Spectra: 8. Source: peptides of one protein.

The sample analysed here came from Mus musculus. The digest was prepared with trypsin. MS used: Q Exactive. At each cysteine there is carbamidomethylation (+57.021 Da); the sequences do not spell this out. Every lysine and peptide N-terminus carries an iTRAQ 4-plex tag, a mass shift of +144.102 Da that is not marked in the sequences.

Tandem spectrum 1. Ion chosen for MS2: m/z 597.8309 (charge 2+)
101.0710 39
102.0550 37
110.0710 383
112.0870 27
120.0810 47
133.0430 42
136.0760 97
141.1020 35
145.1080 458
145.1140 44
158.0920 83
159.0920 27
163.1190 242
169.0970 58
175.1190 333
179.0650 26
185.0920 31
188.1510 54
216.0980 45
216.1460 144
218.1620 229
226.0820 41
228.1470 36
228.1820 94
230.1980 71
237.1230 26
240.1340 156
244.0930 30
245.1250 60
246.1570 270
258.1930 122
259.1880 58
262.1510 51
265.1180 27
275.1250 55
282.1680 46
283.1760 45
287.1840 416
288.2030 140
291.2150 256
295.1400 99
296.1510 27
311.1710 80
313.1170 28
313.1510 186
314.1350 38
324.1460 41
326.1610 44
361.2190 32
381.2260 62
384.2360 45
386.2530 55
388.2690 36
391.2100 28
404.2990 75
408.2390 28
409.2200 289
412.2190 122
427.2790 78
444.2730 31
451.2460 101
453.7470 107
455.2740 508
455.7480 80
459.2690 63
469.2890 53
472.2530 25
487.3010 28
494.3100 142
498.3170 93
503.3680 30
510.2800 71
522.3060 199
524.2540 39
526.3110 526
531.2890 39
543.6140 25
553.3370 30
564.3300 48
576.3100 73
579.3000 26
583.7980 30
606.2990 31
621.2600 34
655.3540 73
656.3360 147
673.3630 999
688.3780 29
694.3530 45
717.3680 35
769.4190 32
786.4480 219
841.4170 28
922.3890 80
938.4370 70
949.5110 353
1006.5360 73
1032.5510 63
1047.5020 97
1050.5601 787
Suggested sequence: TYLPSQVSR
Match confidence: 99%
Alternatives: none close
Fragment matches: 101.0710 = imm. Q, 112.0870 = imm. R-NH3, 136.0760 = imm. Y, 145.1080 = intact tag, 158.0920 = y1-NH3, 175.1190 = y1, 218.1620 = a1, 245.1250 = y2-NH3, 246.1570 = b1, 262.1510 = y2, 295.1400 = PSQ-H2O internal, 313.1510 = PSQ internal, 361.2190 = y3, 381.2260 = a2, 391.2100 = b2-H2O, 409.2200 = b2, 412.2190 = PSQV internal, 472.2530 = y4-NH3, 494.3100 = a3, 522.3060 = b3, 576.3100 = y5, 655.3540 = y6-H2O, 656.3360 = y6-NH3, 673.3630 = y6, 688.3780 = b5-H2O, 769.4190 = y7-NH3, 786.4480 = y7, 949.5110 = y8

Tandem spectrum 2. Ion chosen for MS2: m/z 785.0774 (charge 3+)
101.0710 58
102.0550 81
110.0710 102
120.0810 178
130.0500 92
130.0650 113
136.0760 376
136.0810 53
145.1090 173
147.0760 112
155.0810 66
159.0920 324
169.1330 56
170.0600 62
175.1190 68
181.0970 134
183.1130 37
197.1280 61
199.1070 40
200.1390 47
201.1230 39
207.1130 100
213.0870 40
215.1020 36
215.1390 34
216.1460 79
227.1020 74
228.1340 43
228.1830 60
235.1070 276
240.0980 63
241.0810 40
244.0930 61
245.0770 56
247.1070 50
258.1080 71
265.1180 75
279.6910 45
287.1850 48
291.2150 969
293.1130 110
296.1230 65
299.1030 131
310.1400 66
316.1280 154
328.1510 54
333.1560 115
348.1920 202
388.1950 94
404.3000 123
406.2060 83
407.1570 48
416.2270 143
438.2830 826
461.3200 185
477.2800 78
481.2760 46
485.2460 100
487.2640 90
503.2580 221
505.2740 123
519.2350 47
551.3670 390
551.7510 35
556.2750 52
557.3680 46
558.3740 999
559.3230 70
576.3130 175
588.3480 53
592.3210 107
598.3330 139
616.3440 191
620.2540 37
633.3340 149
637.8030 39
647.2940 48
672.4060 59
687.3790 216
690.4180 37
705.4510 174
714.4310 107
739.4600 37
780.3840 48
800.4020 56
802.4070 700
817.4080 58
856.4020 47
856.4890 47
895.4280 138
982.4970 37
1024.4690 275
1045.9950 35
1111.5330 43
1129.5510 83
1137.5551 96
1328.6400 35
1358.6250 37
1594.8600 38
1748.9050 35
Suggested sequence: AAESLADPTEYENLFPGLK
Match confidence: 99%
Alternatives: none close
Fragment matches: 102.0550 = imm. E, 120.0810 = imm. F, 136.0760 = imm. Y, 145.1090 = intact tag, 155.0810 = PG internal, 181.0970 = PT-H2O internal, 183.1130 = SL-H2O internal, 199.1070 = PT internal, 200.1390 = NL-CO internal, 201.1230 = SL internal, 213.0870 = DP internal, 216.1460 = b1, 228.1340 = NL internal, 244.0930 = EN internal, 265.1180 = EY-CO internal, 279.6910 = y4 2+, 287.1850 = b2, 291.2150 = y1, 293.1130 = EY internal, 310.1400 = PTE-H2O internal, 328.1510 = PTE internal, 404.3000 = y2, 407.1570 = YEN internal, 416.2270 = b3, 461.3200 = y3, 485.2460 = b4-H2O, 503.2580 = b4, 558.3740 = y4, 588.3480 = a5, 598.3330 = b5-H2O, 616.3440 = b5, 620.2540 = PTEYE internal, 687.3790 = b6, 802.4070 = b7, 982.4970 = b9-H2O, 1111.5330 = b10-H2O, 1129.5510 = b10

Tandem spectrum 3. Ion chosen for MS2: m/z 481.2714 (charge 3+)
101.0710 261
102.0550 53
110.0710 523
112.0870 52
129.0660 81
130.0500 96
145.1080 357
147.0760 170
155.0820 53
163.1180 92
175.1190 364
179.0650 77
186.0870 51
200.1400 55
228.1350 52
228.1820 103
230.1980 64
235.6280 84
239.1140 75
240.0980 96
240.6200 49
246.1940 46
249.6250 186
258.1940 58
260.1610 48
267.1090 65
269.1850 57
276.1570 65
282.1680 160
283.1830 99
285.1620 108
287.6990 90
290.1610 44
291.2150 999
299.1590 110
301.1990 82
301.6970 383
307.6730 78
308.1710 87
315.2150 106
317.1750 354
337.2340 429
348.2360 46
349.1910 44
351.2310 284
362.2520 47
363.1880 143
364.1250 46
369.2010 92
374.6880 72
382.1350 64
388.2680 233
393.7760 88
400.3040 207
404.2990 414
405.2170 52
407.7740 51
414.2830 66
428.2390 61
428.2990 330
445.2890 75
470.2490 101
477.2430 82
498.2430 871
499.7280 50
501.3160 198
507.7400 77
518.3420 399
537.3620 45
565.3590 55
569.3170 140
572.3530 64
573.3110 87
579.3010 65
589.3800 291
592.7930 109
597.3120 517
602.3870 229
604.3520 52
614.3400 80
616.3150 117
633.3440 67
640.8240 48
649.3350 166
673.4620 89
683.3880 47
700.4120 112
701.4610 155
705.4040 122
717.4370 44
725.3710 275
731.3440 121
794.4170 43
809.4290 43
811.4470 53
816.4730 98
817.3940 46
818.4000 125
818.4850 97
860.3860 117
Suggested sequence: HSEVQQANLK
Match confidence: 99%
Alternatives: none close
Fragment matches: 101.0710 = imm. Q, 102.0550 = imm. E, 110.0710 = imm. H, 145.1080 = intact tag, 240.6200 = b3-H2O 2+, 249.6250 = b3 2+, 282.1680 = b1, 291.2150 = y1, 299.1590 = b4 2+, 363.1880 = b5 2+, 369.2010 = b2, 404.2990 = y2, 470.2490 = a3, 498.2430 = b3, 501.3160 = y3-NH3, 518.3420 = y3, 569.3170 = a4, 572.3530 = y4-NH3, 579.3010 = b4-H2O, 589.3800 = y4, 597.3120 = b4, 700.4120 = y5-NH3, 717.4370 = y5, 725.3710 = b5

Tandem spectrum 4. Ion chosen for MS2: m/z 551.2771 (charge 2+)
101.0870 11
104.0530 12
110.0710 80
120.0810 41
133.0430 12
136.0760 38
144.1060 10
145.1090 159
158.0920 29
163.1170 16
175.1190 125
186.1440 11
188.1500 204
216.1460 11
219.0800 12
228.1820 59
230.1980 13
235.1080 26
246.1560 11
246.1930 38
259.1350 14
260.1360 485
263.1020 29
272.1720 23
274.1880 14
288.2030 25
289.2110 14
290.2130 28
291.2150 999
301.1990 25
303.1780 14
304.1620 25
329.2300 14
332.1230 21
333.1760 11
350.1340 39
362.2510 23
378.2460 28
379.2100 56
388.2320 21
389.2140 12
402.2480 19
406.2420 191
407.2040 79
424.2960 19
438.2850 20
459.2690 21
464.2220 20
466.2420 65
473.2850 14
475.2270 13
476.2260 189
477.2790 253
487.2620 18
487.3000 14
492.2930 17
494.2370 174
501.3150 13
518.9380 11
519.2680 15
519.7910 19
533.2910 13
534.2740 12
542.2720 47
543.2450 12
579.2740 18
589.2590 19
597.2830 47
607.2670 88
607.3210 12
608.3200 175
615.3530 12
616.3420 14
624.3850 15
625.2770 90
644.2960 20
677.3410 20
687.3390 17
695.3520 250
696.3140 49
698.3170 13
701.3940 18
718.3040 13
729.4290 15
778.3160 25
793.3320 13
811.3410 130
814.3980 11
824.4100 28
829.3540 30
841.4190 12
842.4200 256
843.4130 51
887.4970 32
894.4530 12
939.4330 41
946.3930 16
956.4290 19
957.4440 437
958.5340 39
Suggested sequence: DFSMADK
Match confidence: 99%
Alternatives: none close
Fragment matches: 104.0530 = imm. M, 120.0810 = imm. F, 145.1090 = intact tag, 219.0800 = SM internal, 235.1080 = FS internal, 260.1360 = b1, 274.1880 = y1-NH3, 291.2150 = y1, 379.2100 = a2, 388.2320 = y2-H2O, 389.2140 = y2-NH3, 406.2420 = y2, 407.2040 = b2, 459.2690 = y3-H2O, 466.2420 = a3, 476.2260 = b3-H2O, 477.2790 = y3, 494.2370 = b3, 542.2720 = precursor-H2O 2+, 597.2830 = a4, 607.2670 = b4-H2O, 608.3200 = y4, 625.2770 = b4, 677.3410 = y5-H2O, 695.3520 = y5, 696.3140 = b5, 793.3320 = b6-H2O, 811.3410 = b6, 824.4100 = y6-H2O, 842.4200 = y6

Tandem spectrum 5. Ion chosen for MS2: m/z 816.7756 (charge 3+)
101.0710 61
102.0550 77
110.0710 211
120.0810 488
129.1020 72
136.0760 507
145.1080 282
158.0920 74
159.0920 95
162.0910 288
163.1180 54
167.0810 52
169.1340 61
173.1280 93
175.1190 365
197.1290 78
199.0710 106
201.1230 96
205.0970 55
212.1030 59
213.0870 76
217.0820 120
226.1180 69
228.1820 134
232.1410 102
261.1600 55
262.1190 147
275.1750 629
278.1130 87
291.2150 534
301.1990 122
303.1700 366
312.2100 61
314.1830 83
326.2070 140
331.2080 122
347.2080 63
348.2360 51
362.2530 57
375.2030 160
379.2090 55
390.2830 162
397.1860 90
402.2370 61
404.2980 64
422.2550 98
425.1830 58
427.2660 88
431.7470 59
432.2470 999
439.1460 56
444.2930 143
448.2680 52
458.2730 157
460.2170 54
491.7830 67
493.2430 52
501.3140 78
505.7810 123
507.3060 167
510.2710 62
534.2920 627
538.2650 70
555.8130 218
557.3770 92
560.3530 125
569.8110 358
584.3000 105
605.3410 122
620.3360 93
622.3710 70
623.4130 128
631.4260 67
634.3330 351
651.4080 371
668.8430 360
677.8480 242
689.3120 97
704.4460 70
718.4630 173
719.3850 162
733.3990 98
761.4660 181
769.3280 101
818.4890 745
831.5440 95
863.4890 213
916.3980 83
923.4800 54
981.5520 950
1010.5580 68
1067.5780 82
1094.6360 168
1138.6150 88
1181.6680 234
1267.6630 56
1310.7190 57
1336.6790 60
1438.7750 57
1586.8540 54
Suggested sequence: SFKPDFGAESIYGGFLLGVR
Match confidence: 99%
Alternatives: none close
Fragment matches: 102.0550 = imm. E, 120.0810 = imm. F, 136.0760 = imm. Y, 145.1080 = intact tag, 158.0920 = y1-NH3, 173.1280 = SI-CO internal, 175.1190 = y1, 199.0710 = ES-H2O internal, 201.1230 = SI internal, 205.0970 = FG internal, 213.0870 = PD internal, 217.0820 = ES internal, 232.1410 = b1, 261.1600 = FL internal, 262.1190 = GGF internal, 278.1130 = YGG internal, 314.1830 = y3-NH3, 326.2070 = b3 2+, 331.2080 = y3, 375.2030 = GGFL internal, 379.2090 = b2, 425.1830 = YGGF internal, 427.2660 = y4-NH3, 432.2470 = b5 2+, 444.2930 = y4, 505.7810 = b6 2+, 534.2920 = b7 2+, 557.3770 = y5, 569.8110 = b8 2+, 623.4130 = a3, 634.3330 = b9 2+, 651.4080 = b3, 668.8430 = b10-H2O 2+, 677.8480 = b10 2+, 704.4460 = y6, 761.4660 = y7, 818.4890 = y8, 863.4890 = b5, 981.5520 = y9, 1010.5580 = b6, 1067.5780 = b7, 1094.6360 = y10, 1138.6150 = b8, 1181.6680 = y11, 1267.6630 = b9, 1310.7190 = y12, 1336.6790 = b10-H2O, 1438.7750 = y14

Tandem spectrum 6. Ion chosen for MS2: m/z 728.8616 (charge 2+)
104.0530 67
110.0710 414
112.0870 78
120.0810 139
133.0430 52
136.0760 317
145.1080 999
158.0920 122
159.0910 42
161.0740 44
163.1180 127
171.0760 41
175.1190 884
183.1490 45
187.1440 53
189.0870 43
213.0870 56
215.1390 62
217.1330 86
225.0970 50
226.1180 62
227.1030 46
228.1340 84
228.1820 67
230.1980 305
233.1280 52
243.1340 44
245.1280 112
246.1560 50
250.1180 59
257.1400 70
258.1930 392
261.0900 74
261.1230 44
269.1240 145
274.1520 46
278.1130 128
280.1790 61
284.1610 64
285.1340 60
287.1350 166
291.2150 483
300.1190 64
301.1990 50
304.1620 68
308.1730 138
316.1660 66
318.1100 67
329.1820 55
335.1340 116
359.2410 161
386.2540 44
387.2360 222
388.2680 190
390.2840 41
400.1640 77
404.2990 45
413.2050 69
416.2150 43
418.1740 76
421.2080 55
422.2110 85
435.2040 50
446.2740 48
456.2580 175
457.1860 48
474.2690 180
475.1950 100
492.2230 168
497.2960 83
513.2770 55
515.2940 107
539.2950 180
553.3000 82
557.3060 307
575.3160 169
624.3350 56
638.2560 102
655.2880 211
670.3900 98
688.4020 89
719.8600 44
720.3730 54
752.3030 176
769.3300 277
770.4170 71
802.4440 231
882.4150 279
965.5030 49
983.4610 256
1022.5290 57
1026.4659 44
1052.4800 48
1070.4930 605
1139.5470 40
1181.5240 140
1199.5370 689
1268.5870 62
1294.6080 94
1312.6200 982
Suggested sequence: LESTLNYGMER
Match confidence: 99%
Alternatives: none close
Fragment matches: 104.0530 = imm. M, 112.0870 = imm. R-NH3, 136.0760 = imm. Y, 145.1080 = intact tag, 158.0920 = y1-NH3, 171.0760 = ST-H2O internal, 175.1190 = y1, 187.1440 = TL-CO internal, 189.0870 = ST internal, 215.1390 = TL internal, 228.1340 = LN internal, 230.1980 = a1, 250.1180 = NY-CO internal, 258.1930 = b1, 261.0900 = ME internal, 278.1130 = NY internal, 287.1350 = y2-NH3, 304.1620 = y2, 318.1100 = GME internal, 329.1820 = TLN internal, 335.1340 = NYG internal, 359.2410 = a2, 387.2360 = b2, 416.2150 = STLN internal, 418.1740 = y3-NH3, 435.2040 = y3, 446.2740 = a3, 456.2580 = b3-H2O, 474.2690 = b3, 475.1950 = y4-NH3, 492.2230 = y4, 557.3060 = b4-H2O, 575.3160 = b4, 638.2560 = y5-NH3, 655.2880 = y5, 670.3900 = b5-H2O, 688.4020 = b5, 719.8600 = precursor-H2O 2+, 752.3030 = y6-NH3, 769.3300 = y6, 802.4440 = b6, 882.4150 = y7, 965.5030 = b7, 983.4610 = y8, 1022.5290 = b8, 1052.4800 = y9-H2O, 1070.4930 = y9, 1181.5240 = y10-H2O, 1199.5370 = y10

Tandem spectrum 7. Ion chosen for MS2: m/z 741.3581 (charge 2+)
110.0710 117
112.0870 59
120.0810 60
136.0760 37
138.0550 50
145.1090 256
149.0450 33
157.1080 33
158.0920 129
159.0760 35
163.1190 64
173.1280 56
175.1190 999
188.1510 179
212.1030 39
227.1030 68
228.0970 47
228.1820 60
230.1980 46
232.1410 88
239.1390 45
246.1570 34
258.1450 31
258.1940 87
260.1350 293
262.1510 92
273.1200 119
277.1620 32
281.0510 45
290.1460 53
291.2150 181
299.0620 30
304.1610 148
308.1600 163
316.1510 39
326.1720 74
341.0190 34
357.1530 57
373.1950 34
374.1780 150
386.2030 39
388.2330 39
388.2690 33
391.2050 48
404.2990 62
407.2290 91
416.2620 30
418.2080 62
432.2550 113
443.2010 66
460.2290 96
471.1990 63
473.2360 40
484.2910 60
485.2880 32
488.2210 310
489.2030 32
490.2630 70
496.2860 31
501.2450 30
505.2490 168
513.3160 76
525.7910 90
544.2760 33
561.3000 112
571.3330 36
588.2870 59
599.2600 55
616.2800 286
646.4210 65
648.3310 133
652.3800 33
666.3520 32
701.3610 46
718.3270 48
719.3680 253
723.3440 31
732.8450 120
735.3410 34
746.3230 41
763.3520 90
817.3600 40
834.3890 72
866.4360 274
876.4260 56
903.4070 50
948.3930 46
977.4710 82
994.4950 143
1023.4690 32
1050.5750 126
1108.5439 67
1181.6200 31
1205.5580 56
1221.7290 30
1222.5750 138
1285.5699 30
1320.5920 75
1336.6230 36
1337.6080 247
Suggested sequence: DNNQFASASLDR
Match confidence: 99%
Alternatives: none close
Fragment matches: 112.0870 = imm. R-NH3, 120.0810 = imm. F, 145.1090 = intact tag, 157.1080 = y1-H2O, 158.0920 = y1-NH3, 159.0760 = AS internal, 175.1190 = y1, 232.1410 = a1, 260.1350 = b1, 273.1200 = y2-NH3, 290.1460 = y2, 316.1510 = y6-NH3 2+, 357.1530 = b2-NH3, 374.1780 = b2, 386.2030 = y3-NH3, 460.2290 = a3, 471.1990 = b3-NH3, 473.2360 = y4-NH3, 488.2210 = b3, 490.2630 = y4, 544.2760 = y5-NH3, 561.3000 = y5, 588.2870 = a4, 599.2600 = b4-NH3, 616.2800 = b4, 648.3310 = y6, 701.3610 = y7-H2O, 719.3680 = y7, 732.8450 = precursor-NH3 2+, 746.3230 = b5-NH3, 763.3520 = b5, 817.3600 = b6-NH3, 834.3890 = b6, 866.4360 = y8, 903.4070 = b7-H2O, 977.4710 = y9-NH3, 994.4950 = y9, 1108.5439 = y10, 1205.5580 = y11-NH3, 1222.5750 = y11

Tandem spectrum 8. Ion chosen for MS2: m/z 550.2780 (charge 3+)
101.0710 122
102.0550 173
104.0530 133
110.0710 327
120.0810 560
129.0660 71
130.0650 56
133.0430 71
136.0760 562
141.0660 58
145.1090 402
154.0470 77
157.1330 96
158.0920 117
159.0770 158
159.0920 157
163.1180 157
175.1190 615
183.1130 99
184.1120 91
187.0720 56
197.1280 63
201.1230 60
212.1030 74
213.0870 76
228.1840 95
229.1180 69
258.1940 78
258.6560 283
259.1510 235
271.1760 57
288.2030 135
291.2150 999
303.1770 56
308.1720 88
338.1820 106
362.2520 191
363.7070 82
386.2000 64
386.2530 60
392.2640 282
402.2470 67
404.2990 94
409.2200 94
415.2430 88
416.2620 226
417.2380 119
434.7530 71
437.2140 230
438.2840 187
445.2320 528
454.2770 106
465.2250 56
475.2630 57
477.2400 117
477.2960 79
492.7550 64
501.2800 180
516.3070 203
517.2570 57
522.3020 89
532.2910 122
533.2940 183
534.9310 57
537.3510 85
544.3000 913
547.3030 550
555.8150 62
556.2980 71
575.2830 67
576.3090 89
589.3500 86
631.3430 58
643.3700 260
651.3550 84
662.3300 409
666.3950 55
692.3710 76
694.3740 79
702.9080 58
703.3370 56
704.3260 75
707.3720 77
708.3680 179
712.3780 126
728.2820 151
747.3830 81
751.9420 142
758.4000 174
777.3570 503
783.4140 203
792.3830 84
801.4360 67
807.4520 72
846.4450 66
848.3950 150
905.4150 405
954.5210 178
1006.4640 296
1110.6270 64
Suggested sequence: NWVVTGADDMQIR
Match confidence: 99%
Alternatives: none close
Fragment matches: 101.0710 = imm. Q, 104.0530 = imm. M, 145.1090 = intact tag, 158.0920 = y1-NH3, 159.0920 = imm. W, 175.1190 = y1, 259.1510 = b1, 271.1760 = y2-NH3, 288.2030 = y2, 416.2620 = y3, 417.2380 = a2, 445.2320 = b2, 516.3070 = a3, 544.3000 = b3, 547.3030 = y4, 643.3700 = b4, 662.3300 = y5, 777.3570 = y6, 801.4360 = b6, 848.3950 = y7, 905.4150 = y8, 1006.4640 = y9

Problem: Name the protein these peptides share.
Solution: Coatomer subunit beta' (Copb2, O55029).

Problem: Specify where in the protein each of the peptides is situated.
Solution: NWVVTGADDMQIR (70-82), DNNQFASASLDR (154-165), LESTLNYGMER (263-273), HSEVQQANLK (319-328), SFKPDFGAESIYGGFLLGVR (423-442), DFSMADK (602-608), TYLPSQVSR (760-768), AAESLADPTEYENLFPGLK (784-802).

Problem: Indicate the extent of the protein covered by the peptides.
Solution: In residues: 101 of 905, or 11%.